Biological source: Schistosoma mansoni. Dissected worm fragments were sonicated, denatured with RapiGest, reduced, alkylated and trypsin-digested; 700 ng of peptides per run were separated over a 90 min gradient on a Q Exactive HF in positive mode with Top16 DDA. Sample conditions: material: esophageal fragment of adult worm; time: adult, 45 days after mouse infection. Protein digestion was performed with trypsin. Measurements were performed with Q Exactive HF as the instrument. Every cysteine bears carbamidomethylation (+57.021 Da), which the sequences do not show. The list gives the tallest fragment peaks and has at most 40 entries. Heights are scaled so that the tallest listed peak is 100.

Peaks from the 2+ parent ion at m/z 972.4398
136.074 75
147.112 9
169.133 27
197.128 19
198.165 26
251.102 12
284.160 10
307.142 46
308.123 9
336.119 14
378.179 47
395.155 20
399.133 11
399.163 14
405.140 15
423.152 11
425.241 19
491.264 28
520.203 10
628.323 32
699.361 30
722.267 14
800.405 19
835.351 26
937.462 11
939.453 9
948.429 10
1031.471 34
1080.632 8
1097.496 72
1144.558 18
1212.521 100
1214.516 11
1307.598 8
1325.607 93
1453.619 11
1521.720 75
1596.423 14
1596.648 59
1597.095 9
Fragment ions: 147.112 is y1 +K; 307.142 is y2 +C; 378.179 is y3 +A; 491.264 is y4 +I; 628.323 is y5 +H; 699.361 is y6 +A; 800.405 is y7 +T; 937.462 is y8 +H; 1097.496 is y9 +C; 1212.521 is y10 +D; 1325.607 is y11 +L; 1521.720 is y13 +PV; 336.119 is b3 +N(+0.98)GY; 423.152 is b4 +S; 520.203 is b5 +P; 1453.619 is b13; 1307.598 is y11-H2O; 405.140 is b4-H2O; 308.123 is a3; 395.155 is a4; 169.133 is internal PV-CO; 197.128 is internal PV; 251.102 is internal YS; 284.160 is internal SPV; 425.241 is internal PVLD; 136.074 is immonium Y
What it could be: {"N(+0.98)GYSPVLDCHTAHIACK": "high, 98%"}
Formula: C82H126N24O27S2 | Theoretical neutral mass: 1942.8666 Da | Intensity explained: 76% | Source protein: Elongation factor 1-alpha (G4VAD2) | Protein positions: 359-375 | Species: Schistosoma mansoni | Measured neutral mass: 1942.865 Da | Order not shown by the fragments: N1-Y3